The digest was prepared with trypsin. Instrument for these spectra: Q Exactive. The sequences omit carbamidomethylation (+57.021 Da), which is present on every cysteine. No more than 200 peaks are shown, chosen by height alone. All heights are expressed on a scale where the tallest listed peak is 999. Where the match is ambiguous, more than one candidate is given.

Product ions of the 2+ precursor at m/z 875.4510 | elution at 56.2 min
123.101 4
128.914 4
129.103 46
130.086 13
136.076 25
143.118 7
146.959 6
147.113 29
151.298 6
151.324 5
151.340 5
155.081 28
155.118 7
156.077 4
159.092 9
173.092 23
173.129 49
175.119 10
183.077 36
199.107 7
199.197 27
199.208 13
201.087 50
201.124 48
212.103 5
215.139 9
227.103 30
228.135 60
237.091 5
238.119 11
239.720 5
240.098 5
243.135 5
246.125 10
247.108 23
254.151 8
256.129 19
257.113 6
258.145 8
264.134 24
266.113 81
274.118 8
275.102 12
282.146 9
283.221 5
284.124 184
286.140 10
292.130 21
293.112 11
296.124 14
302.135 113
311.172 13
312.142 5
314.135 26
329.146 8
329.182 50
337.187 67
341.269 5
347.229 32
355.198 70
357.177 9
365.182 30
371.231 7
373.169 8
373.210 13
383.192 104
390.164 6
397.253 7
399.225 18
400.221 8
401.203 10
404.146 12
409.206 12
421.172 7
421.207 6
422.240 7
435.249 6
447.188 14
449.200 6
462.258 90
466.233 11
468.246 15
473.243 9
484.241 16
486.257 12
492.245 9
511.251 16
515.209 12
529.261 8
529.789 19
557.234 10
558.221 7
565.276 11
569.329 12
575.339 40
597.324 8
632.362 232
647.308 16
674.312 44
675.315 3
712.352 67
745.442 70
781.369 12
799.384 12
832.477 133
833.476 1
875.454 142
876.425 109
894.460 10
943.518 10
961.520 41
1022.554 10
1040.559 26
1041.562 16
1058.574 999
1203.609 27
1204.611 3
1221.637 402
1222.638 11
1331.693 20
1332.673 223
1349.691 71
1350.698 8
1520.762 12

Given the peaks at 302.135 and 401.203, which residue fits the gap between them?
The match is valine (V): gap 99.068, residue mass 99.068.

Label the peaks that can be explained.
147.11	y1
347.23	y3
462.26	y4
575.34	y5
632.36	y6
745.44	y7
832.48	y8
961.52	y9
1058.57	y10
529.79	y10^2
1221.64	y11
1349.69	y12
201.09	b2
302.14	b3
401.20	b4
529.26	b5
129.10	y1-H2O
130.09	y1-NH3
943.52	y9-H2O
1040.56	y10-H2O
1331.69	y12-H2O
1332.67	y12-NH3
183.08	b2-H2O
284.12	b3-H2O
383.19	b4-H2O
511.25	b5-H2O
674.31	b6-H2O
173.09	a2
373.21	a4
875.45	prec^2
173.13	internal TV-CO
199.11	internal PE-CO
201.12	internal TV
227.10	internal PE
228.14	internal VQ
258.15	internal SIG
264.13	internal QY-CO
286.14	internal GID
292.13	internal QY
296.12	internal PES-H2O
311.17	internal TVQ-H2O
314.14	internal PES
329.18	internal TVQ
371.23	internal SIGI
373.17	internal GIDS
390.16	internal YPE
399.23	internal IGID
400.22	internal ATVQ
484.24	internal PESIG
492.25	internal TVQY
597.32	internal PESIGI
136.08	immonium Y
675.32	b6-H2O iso1
833.48	y8 iso1
1041.56	y10-H2O iso1
1222.64	y11 iso1
1350.70	y12 iso1

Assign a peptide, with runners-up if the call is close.
EATVQYPESIGIDSLK
Confidence: 99%
Other candidates: none found

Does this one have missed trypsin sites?
Missed sites: 0.